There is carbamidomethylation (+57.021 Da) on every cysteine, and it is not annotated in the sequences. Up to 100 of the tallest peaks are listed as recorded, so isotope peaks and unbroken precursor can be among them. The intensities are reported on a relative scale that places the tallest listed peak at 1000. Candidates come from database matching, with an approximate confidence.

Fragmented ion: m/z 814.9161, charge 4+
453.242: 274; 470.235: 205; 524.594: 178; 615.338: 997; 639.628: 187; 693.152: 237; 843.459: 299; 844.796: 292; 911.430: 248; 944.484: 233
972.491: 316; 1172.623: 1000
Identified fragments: y5 615.338, y7 +DI 843.459, y8 +E 972.491, y10 +SI 1172.623
Likeliest peptide: ELVDDLAMQAVANPQVQYVSIEDIPEEIK - 60%
Measured neutral mass: 3255.635 Da

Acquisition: The sample derives from Arabidopsis thaliana. Sample conditions: strain: Col-0; time: 2.5 weeks growth; medium: soil, 16 hour photoperiod. The proteins underwent trypsin digestion. The peptides were measured on Q Exactive.